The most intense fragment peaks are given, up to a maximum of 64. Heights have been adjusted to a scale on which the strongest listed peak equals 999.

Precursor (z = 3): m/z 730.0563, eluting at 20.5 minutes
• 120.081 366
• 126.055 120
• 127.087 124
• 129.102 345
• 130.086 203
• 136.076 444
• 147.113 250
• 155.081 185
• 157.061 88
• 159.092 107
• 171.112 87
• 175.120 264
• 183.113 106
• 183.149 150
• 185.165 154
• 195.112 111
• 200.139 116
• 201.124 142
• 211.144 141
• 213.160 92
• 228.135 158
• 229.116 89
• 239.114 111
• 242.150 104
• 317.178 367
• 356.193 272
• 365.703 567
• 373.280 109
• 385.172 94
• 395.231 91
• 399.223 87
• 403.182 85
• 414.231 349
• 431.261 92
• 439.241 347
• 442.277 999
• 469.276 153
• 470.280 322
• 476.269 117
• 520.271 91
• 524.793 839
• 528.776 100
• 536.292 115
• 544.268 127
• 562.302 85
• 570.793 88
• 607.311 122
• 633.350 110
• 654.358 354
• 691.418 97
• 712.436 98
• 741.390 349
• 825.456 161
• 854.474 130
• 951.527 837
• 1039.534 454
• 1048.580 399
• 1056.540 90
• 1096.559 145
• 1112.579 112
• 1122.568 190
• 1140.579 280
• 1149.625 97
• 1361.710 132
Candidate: GPAGRPPPPPDTPPLSPDGPLR
ID confidence: very high
Calculated mass: 2187.1437 Da; Precursor mass error: +1.6 ppm; Bond coverage: 14 of 21; Order not fixed by the main ion series: G1-P2, A3-R5, P10-D11, P17-D18, G19-L21
Peak annotations:
• 120.081 366 "none"
• 126.055 120 "none"
• 127.087 124 "a2+"
• 129.102 345 "none"
• 130.086 203 "none"
• 136.076 444 "none"
• 147.113 250 "none"
• 155.081 185 "b2+"
• 157.061 88 "none"
• 159.092 107 "none"
• 171.112 87 "none"
• 175.120 264 "y1+"
• 183.113 106 "int LS-H2O"
• 183.149 150 "int PL-CO"
• 185.165 154 "none"
• 195.112 111 "int PP"
• 200.139 116 "none"
• 201.124 142 "int LS"
• 211.144 141 "int PL"
• 213.160 92 "none"
• 228.135 158 "none"
• 229.116 89 "none"
• 239.114 111 "none"
• 242.150 104 "none"
• 317.178 367 "b7++"
• 356.193 272 "none"
• 365.703 567 "b8++"
• 373.280 109 "none"
• 385.172 94 "none"
• 395.231 91 "int PPLS"
• 399.223 87 "none"
• 403.182 85 "none"
• 414.231 349 "b9++"
• 431.261 92 "none"
• 439.241 347 "b5+"
• 442.277 999 "y4+"
• 469.276 153 "none"
• 470.280 322 "none"
• 476.269 117 "y9++"
• 520.271 91 "b11++"
• 524.793 839 "y10++"
• 528.776 100 "none"
• 536.292 115 "b6+"
• 544.268 127 "none"
• 562.302 85 "none"
• 570.793 88 "b12++"
• 607.311 122 "int PPLSPD"
• 633.350 110 "b7+"
• 654.358 354 "y6+"
• 691.418 97 "none"
• 712.436 98 "none"
• 741.390 349 "y7+"
• 825.456 161 "none"
• 854.474 130 "y8+"
• 951.527 837 "y9+"
• 1039.534 454 "b11+"
• 1048.580 399 "y10+"
• 1056.540 90 "none"
• 1096.559 145 "none"
• 1112.579 112 "a12+"
• 1122.568 190 "b12-H2O+"
• 1140.579 280 "b12+"
• 1149.625 97 "y11+"
• 1361.710 132 "y13+"

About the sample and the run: The sample was taken from Mus musculus. The sample: strain: E14 embryonic stem cells; material: cells; treatment: control: 3HA tag only (empty pCAG-3HA); extract: anti-HA immunoprecipitation. The protease used was trypsin. The mass spectrometer used was Q Exactive, with HCD as the fragmentation method.